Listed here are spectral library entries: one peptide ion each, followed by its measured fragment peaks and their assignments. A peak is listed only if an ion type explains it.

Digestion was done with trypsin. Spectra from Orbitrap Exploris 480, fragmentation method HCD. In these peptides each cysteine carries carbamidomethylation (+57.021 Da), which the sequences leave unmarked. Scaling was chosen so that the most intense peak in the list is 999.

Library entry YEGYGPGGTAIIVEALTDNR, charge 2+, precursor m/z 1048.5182
136.076 ... 477 "Y immonium"
175.119 ... 455 "y1"
230.114 ... 302 "int(GTA)"
289.162 ... 528 "y2"
293.114 ... 444 "b2"
350.134 ... 700 "b3"
404.188 ... 222 "y3"
505.233 ... 399 "y4"
618.321 ... 329 "y5"
689.361 ... 487 "y6"
763.913 ... 211 "y15 2+"
783.920 ... 213 "y16-NH3 2+"
792.425 ... 228 "y16 2+"
792.929 ... 352 "y16 2+ 13C"
818.396 ... 680 "y7"
917.465 ... 887 "y8"
1030.562 ... 999 "y9"
1040.008 ... 226 "p-NH3 2+"
1143.652 ... 469 "y10"
1144.657 ... 530 "y10 13C"
1214.682 ... 452 "y11"
1526.819 ... 400 "y15"
1583.836 ... 351 "y16"
ID confidence: 99%

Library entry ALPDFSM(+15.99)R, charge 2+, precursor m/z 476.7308
120.081 ... 628 "F immonium"
157.134 ... 767 "a2"
158.092 ... 92 "y1-NH3"
175.119 ... 407 "y1"
185.129 ... 214 "b2"
352.671 ... 226 "y6-CH4SO 2+"
384.670 ... 999 "y6 2+"
556.254 ... 341 "y4"
607.282 ... 205 "y5-CH4SO"
671.281 ... 409 "y5"
704.338 ... 499 "y6-CH4SO"
768.334 ... 560 "y6"
ID confidence: 95%

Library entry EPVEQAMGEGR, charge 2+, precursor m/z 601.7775
101.071 ... 122 "Q immonium"
102.055 ... 209 "a1"
112.087 ... 126 "R-NH3 immonium"
157.109 ... 197 "y1-H2O"
175.119 ... 475 "y1"
199.107 ... 132 "a2"
201.123 ... 102 "int(VE-CO)"
209.092 ... 271 "b2-H2O"
229.118 ... 310 "int(VE)"
232.140 ... 311 "y2"
240.097 ... 131 "int(EQ-H2O)"
258.107 ... 119 "int(EQ)"
308.159 ... 100 "b3-H2O"
357.175 ... 101 "int(VEQ)"
418.203 ... 641 "y4"
437.204 ... 222 "b4-H2O"
454.232 ... 144 "int(PVEQ)"
537.253 ... 112 "y10 2+"
549.244 ... 655 "y5"
565.256 ... 198 "b5-H2O"
620.281 ... 999 "y6"
636.295 ... 285 "b6-H2O"
731.320 ... 232 "y7-NH3"
748.341 ... 634 "y7"
859.373 ... 138 "y8-H2O"
860.356 ... 110 "y8-NH3"
877.382 ... 659 "y8"
976.449 ... 309 "y9"
ID confidence: 99%

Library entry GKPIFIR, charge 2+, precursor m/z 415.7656
120.081 ... 19 "F immonium"
158.093 ... 11 "y1-NH3"
168.113 ... 10 "b2-H2O"
169.097 ... 79 "b2-NH3"
175.119 ... 82 "y1"
183.149 ... 108 "int(PI-CO)"
186.124 ... 294 "b2"
211.144 ... 56 "int(PI)"
261.157 ... 11 "int(IF)"
288.204 ... 16 "y2"
323.207 ... 180 "y5 2+"
358.213 ... 26 "int(PIF)"
418.244 ... 14 "y3-NH3"
435.271 ... 173 "y3"
548.354 ... 106 "y4"
628.380 ... 24 "y5-NH3"
645.407 ... 999 "y5"
ID confidence: 99%